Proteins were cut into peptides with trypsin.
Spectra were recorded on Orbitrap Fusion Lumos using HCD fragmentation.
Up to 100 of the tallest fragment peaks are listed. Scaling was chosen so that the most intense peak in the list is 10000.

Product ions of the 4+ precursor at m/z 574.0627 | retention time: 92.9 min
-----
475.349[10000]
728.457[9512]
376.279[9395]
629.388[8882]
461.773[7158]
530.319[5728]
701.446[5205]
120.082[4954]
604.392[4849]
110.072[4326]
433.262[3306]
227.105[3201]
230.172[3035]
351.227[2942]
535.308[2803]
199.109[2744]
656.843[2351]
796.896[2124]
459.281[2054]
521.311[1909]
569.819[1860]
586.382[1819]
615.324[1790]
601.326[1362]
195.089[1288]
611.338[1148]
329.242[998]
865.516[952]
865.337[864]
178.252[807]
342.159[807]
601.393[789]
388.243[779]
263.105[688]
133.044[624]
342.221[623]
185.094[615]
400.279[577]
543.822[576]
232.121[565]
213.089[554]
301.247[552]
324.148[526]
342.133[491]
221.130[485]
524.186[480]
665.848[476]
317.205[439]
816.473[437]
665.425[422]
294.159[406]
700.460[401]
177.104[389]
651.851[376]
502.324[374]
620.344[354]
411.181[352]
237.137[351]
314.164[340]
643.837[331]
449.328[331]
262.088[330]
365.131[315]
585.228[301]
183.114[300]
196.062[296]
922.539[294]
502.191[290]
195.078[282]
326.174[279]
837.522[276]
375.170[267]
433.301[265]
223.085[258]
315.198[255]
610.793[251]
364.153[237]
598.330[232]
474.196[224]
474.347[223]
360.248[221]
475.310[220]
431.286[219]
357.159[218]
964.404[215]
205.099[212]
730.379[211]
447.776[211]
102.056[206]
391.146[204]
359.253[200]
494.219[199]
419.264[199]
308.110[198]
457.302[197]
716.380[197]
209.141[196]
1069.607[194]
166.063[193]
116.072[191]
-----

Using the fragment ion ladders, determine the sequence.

Precursor m/z 574.0627 at 4+ works out to 2292.222 Da neutral mass.

The y ladder begins at 19.018 (water plus a proton) and is read from the C-terminus:
y1 376.279: +357.261 = K(+229.16)
y2 475.349: +99.070 = V
y3 604.392: +129.043 = E
y4 701.446: +97.054 = P
y5 816.473: +115.027 = D
Gap from the last y ion to MH+: 1476.76 = a stretch that the mass alone does not identify

b ladder, read from the N-terminal end, beginning with a proton (1.007):
b1 317.205: +316.198 = S with the terminal +229.16
b2 388.243: +71.038 = A
b3 459.281: +71.038 = A
b4 530.319: +71.038 = A
b5 629.388: +99.069 = V
b6 728.457: +99.069 = V
b7 865.516: +137.059 = H
b8 922.539: +57.023 = G
b9 1069.607: +147.068 = F

From b 1069.607, y 816.473 and the neutral mass: 408.16 = a stretch that the mass alone does not identify

Combined: [TMT6plex]-SAAAVVHGF<gap 408.16>DPEVK[TMT6plex]. These steps give only the mass of each gap.

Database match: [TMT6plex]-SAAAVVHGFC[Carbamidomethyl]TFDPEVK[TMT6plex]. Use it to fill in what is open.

408.16: C[Carbamidomethyl]TF, 408.147 by calculation
The peptide's calculated mass is 2292.198 Da.

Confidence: high
Annotation:
y(2): 475.349
b(6): 728.457
y(1): 376.279
b(5): 629.388
b(8)^2: 461.773
b(4): 530.319
y(4): 701.446
imm(F): 120.082
y(3): 604.392
imm(H): 110.072
b(7)^2: 433.262
PE internal: 227.105
cleaved tag: 230.172
y(4)^2: 351.227
b(9)^2: 535.308
PE-CO internal: 199.109
b(11)-H2O^2: 656.843
b(13)^2: 796.896
b(3): 459.281
y(3)-H2O: 586.382
b(10)^2: 615.324
HG internal: 195.089
b(7): 865.516
HGF internal: 342.159
a(5): 601.393
b(2): 388.243
FD internal: 263.105
imm(C(cam)): 133.044
y(4)-H2O^2: 342.221
DP-CO internal: 185.094
DP internal: 213.089
DPE internal: 342.133
C[Carbamidomethyl]TFD internal: 524.186
b(11)^2: 665.848
b(1): 317.205
y(5): 816.473
VHG internal: 294.159
a(6): 700.460
GF-CO internal: 177.104
a(4): 502.324
VH internal: 237.137
C[Carbamidomethyl]T internal: 262.088
GFC[Carbamidomethyl] internal: 365.131
b(8): 922.539
HGFC[Carbamidomethyl] internal: 502.191
PEV internal: 326.174
a(7): 837.522
TFD internal: 364.153
a(2): 360.248
a(3): 431.286
GF internal: 205.099
b(12)-H2O^2: 730.379
imm(E): 102.056
y(1)-NH3: 359.253
FC[Carbamidomethyl] internal: 308.110
VH-CO internal: 209.141
b(9): 1069.607